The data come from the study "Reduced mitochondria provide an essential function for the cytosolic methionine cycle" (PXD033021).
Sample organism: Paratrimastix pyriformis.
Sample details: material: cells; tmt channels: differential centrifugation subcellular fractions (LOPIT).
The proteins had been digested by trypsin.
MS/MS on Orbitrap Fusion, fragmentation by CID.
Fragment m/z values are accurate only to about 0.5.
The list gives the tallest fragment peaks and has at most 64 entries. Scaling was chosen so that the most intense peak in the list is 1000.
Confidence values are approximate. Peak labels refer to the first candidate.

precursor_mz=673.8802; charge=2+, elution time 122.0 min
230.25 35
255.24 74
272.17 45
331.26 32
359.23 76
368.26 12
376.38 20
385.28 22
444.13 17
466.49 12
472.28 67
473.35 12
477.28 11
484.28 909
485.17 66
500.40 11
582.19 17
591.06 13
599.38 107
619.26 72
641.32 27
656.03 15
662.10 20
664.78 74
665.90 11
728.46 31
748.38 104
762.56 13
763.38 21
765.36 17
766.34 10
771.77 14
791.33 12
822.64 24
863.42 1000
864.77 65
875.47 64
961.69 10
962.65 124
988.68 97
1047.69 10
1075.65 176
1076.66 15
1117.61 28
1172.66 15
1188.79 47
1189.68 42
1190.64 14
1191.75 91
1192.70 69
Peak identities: y2 at 272.17; y3 at 385.28; y4 at 484.28; y5 at 599.38; y6 at 728.46; y7 at 875.47; y8 at 988.68; b1 at 359.23; b2 at 472.28; b3 at 619.26; b4 at 748.38; b5 at 863.42; b6 at 962.65; b7 at 1075.65; b8 at 1172.66; y2-NH3 at 255.24; a1 at 331.26; b2 isotope at 473.35; y4 isotope at 485.17; b7 isotope at 1076.66
Leading candidate: [TMT6plex]-ELFEDVLPR
Posterior probability: 99%
Next best: -
Modified residues: a TMT 6/10/11-plex tag on the N-terminus
Chemical formula: C59[13C]4H100N13[15N]O18
Calculated monoisotopic mass: 1345.7445 Da
Explained intensity: 80%
Bond coverage: 8 of 8
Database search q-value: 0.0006
Organism: Paratrimastix pyriformis
Measured neutral mass: 1345.746 Da
Stretches of unproven order: none